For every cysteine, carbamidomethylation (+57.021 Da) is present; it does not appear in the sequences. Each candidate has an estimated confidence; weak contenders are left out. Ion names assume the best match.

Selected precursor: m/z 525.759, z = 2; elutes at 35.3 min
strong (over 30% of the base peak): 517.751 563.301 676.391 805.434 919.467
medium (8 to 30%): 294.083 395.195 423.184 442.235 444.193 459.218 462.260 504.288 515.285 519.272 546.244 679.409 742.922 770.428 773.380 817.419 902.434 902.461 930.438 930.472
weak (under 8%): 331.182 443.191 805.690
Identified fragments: {"y4": 462.260, "y5": 563.301, "y6": 676.391, "y7": 805.434, "y8": 919.467, "y8-NH3": 902.434}
Possible identities:
* MNEITDSLK: 0.99
Modifications: none
Theoretical neutral mass: 1049.5063 Da
Share of listed intensity explained: 46%
Backbone bonds with an ion: 5 of 8
Protein: precorrin-2 dehydrogenase (Fjoh_1506, A5FJT8)
Measured neutral mass: 1049.503 Da

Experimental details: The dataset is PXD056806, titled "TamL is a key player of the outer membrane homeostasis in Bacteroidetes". Taxonomy: Flavobacterium johnsoniae. Sample conditions: medium: CYE medium. Enzyme: trypsin. Recorded on timsTOF Pro.